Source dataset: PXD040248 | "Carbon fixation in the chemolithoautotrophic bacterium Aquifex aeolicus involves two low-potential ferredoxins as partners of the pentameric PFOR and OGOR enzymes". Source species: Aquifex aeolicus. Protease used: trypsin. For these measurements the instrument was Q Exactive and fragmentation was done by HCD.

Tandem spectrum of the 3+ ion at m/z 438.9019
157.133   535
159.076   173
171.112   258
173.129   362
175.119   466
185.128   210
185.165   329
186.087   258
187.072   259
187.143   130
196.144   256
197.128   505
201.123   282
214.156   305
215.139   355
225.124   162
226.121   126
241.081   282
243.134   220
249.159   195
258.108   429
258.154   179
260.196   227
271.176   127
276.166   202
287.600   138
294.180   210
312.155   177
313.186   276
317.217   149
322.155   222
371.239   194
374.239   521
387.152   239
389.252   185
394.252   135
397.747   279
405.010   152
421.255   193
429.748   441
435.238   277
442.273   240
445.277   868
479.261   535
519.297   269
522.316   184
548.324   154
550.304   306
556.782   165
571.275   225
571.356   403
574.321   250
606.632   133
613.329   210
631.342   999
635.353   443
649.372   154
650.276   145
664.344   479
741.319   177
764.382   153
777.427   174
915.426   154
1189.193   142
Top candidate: AIQEELGEAGGIK - 99%
Formula: C56H95N15O21
Mass error: +0.9 ppm
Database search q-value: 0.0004
Protein's organism: Aquifex aeolicus
Observed mass: 1313.684 Da
Order not shown by the fragments: A1-I2, I12-K13
Fragment annotation: y2+ (260.196) | y3+ (317.217) | y4+ (374.239) | y5+ (445.277) | y6+ (574.321) | y7+ (631.342) | b2+ (185.128) | b3+ (313.186) | b5+ (571.275) | y7-H2O+ (613.329) | y11-H2O++ (556.782) | a2+ (157.133) | internal-AGG (186.087) | internal-GEA (258.108) | internal-QEE (387.152)